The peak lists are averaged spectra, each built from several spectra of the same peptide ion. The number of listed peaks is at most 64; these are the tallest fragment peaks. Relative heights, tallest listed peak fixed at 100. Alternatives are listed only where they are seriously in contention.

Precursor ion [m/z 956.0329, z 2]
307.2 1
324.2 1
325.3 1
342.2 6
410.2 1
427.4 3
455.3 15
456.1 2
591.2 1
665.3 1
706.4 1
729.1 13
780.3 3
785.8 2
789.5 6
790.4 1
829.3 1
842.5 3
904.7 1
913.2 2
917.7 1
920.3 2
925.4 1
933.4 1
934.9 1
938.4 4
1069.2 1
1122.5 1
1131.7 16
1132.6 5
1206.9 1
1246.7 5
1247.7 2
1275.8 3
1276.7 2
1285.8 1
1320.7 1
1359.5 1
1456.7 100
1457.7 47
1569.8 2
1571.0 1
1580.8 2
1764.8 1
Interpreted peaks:
y6	706.4
y10	1131.7
y11	1246.7
y13	1456.7
y13 2+	729.1
y14 2+	785.8
y15 2+	842.5
b3	342.2
b4	455.3
b7	780.3
b14	1580.8
b4 13C	456.1
y10 13C	1132.6
y11 13C	1247.7
y13 13C	1457.7
Best match: NINIPIDPNTLDFIALK
Est. probability: 99%
PTMs: none
Monoisotopic mass: 1910.0513 Da
Intensity explained: 82%
Bonds covered: 7 of 16
Protein: Transcription initiation factor TFIID subunit 2 (taf2, P87121)
Residues: 453-469
Residues the ladder does not order: N1-I2, P5-I6, P8-L11, D12-I14, A15-K17

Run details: The sample is from Schizosaccharomyces pombe. Dissociation method: CID. Fragment m/z values are accurate only to about 0.5.